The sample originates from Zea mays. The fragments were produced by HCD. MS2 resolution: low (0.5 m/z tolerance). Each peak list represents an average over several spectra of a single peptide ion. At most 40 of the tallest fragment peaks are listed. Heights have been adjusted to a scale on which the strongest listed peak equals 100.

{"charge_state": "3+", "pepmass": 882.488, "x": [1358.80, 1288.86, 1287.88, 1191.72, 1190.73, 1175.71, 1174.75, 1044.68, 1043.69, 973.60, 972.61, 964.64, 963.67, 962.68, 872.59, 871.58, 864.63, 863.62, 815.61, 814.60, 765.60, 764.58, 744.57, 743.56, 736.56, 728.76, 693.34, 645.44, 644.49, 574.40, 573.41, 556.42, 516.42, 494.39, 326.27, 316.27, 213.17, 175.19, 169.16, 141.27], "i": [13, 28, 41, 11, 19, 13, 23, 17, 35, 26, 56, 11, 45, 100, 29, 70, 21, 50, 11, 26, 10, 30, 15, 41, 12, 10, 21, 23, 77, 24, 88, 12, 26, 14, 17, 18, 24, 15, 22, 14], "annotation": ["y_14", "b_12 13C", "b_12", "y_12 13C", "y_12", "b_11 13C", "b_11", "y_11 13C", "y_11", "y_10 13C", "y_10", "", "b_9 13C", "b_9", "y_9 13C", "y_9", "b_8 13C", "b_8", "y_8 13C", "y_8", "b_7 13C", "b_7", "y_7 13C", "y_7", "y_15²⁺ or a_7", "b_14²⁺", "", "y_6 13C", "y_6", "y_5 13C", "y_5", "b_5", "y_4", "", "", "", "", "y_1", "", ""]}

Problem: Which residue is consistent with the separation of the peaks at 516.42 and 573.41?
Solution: The two peaks differ by 56.99; this matches glycine (G), residue mass 57.02.

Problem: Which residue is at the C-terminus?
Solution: That is arginine (R).

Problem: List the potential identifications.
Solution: IIDITHAVVPDLPAFATGAVAGPMLR (prob. 0.99)

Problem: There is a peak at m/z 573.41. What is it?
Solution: The ion at m/z 573.41 is y_5, corresponding to the last 5 residues (GPMLR), charge 1+.

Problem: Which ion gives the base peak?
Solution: What appears at m/z 962.68 is b_9, namely the first 9 residues (IIDITHAVV), charge 1+.

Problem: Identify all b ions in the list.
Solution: b5, b7, b8, b9, b11, b12 and b14.

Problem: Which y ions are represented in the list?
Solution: y1, y4, y5, y6, y7, y8, y9, y10, y11, y12 and y14.